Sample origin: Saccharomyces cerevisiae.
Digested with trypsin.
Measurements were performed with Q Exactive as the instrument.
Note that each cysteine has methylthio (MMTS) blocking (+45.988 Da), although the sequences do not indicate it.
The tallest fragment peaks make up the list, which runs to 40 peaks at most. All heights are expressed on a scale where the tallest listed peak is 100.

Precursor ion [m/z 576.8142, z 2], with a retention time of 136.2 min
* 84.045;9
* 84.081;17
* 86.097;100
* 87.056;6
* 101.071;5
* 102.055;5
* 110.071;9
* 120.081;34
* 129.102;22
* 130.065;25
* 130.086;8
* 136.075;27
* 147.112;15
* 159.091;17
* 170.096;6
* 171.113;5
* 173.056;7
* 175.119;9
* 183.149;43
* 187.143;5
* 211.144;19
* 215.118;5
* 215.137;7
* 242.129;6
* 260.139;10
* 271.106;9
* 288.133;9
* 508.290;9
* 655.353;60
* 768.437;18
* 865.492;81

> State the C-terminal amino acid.
R = arginine.

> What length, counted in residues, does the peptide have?
9 residues in total.

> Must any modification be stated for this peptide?
No modifications to list.

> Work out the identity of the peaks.
y1 175.12
y4 508.29
y5 655.35
y6 768.44
y7 865.49
b2 288.13
a2 260.14
int AV 171.11
int PI-CO 183.15
int PI 211.14
immonium L/I 86.10
immonium F 120.08
immonium Y 136.08
immonium W 159.09

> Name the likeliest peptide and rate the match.
  WTPIFYAVR: 99%